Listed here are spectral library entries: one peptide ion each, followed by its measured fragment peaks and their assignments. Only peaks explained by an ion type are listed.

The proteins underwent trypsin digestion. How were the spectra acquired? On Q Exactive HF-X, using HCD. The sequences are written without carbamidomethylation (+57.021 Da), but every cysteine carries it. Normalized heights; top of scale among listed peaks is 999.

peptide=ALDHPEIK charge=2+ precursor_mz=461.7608
110.073, 355 = immonium H
129.104, 545 = y1-18
130.088, 395 = y1-17
147.115, 583 = y1
157.136, 999 = a2
185.131, 274 = b2
242.190, 71 = y2-18
260.201, 556 = y2
300.161, 71 = b3
312.186, 130 = y5^2
340.192, 133 = int. PEI
369.697, 163 = y6^2
409.225, 223 = a4
426.241, 232 = y7^2
437.221, 266 = b4
479.193, 135 = int. DHPE
486.300, 777 = y4
605.352, 147 = y5-18
623.360, 253 = y5
663.319, 425 = b6
738.388, 519 = y6
748.409, 120 = a7
776.408, 118 = b7
Confidence: confident, 99%